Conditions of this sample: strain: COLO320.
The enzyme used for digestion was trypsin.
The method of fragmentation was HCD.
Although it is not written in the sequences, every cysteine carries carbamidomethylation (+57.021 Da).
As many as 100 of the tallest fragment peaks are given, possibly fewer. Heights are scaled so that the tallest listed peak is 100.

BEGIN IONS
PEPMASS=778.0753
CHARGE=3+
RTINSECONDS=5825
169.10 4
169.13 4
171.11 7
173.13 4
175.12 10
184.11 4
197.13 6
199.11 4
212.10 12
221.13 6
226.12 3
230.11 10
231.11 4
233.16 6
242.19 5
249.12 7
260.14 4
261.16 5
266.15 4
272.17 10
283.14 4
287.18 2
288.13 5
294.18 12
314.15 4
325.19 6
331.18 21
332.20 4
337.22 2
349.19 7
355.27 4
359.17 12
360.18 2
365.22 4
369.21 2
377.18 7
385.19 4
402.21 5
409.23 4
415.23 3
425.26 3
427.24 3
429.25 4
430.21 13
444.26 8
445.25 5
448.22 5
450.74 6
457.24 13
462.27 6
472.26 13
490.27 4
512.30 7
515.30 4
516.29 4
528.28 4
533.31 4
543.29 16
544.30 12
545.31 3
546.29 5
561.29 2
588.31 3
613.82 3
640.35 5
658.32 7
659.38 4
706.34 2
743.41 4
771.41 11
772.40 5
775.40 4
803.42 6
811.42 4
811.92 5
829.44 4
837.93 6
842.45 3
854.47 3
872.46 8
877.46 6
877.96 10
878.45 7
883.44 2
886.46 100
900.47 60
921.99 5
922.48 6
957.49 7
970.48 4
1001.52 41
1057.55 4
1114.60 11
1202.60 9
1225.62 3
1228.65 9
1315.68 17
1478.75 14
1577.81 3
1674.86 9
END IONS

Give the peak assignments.
175.12 → y1
425.26 → y3
512.30 → y4
640.35 → y5
803.42 → y6
402.21 → y6^2
900.47 → y7
450.74 → y7^2
1001.52 → y8
1114.60 → y9
1228.65 → y10
1315.68 → y11
1478.75 → y12
1577.81 → y13
1674.86 → y14
837.93 → y14^2
886.46 → y15^2
230.11 → b3
377.18 → b4
490.27 → b5
883.44 → y7-NH3
877.46 → y15-H2O^2
212.10 → b3-H2O
359.17 → b4-H2O
472.26 → b5-H2O
543.29 → b6-H2O
349.19 → a4
462.27 → a5
772.40 → parent-NH3^3
169.10 → internal AP
169.13 → internal PV-CO
171.11 → internal TP-CO
197.13 → internal PV
199.11 → internal TP
221.13 → internal TF-CO
231.11 → internal TF-H2O
233.16 → internal FI-CO
249.12 → internal TF
261.16 → internal FI
266.15 → internal APP
294.18 → internal PPV
332.20 → internal FIA
365.22 → internal APPV
429.25 → internal FIAP
457.24 → internal PPVY
658.32 → internal PPVYSN
877.96 → y15-H2O^2 M+1

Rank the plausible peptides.
AGTFIAPPVYSNITPYQSHLR - 99%

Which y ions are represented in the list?
y1, y3, y4, y5, y6, y7, y8, y9, y10, y11, y12, y13, y14 and y15.

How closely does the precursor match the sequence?
The computed m/z is 778.0743; the error is therefore +1.2 ppm.

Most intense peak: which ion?
That peak, m/z 886.46, is y15^2: the last 15 residues (PPVYSNITPYQSHLR), charge 2+.